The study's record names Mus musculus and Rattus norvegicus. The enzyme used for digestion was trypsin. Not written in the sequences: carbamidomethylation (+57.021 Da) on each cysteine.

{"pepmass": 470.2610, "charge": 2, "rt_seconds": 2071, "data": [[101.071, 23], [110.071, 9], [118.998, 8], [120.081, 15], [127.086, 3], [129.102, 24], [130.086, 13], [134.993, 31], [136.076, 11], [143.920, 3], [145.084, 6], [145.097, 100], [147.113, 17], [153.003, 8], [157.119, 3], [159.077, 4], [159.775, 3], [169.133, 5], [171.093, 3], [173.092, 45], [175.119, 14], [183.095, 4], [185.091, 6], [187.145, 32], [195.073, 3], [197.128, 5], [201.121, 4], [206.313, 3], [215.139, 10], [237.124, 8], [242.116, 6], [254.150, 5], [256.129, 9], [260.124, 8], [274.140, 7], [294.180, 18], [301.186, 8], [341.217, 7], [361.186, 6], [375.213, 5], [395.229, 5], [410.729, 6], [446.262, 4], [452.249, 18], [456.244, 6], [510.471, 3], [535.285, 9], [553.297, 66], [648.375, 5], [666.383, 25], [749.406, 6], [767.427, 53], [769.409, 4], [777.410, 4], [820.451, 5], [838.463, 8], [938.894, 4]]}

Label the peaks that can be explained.
imm F (120.081), y(1)-H2O (129.102), y(1)-NH3 (130.086), a(2) (145.097), y(1) (147.113), internal-TG (159.077), b(2) (173.092), internal-TI-CO (187.145), internal-TI-H2O (197.128), internal-TI (215.139), b(3)-H2O (256.129), internal-TGT (260.124), b(3) (274.140), y(2) (294.180), y(7)-H2O++ (375.213), y(3) (395.229), y(8)-H2O++ (410.729), y(4) (452.249), y(5)-H2O (535.285), y(5) (553.297), y(6)-H2O (648.375), y(6) (666.383), y(7) (767.427), y(8)-H2O (820.451), y(8) (838.463)

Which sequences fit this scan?
TATITGTFK
Posterior probability: 99%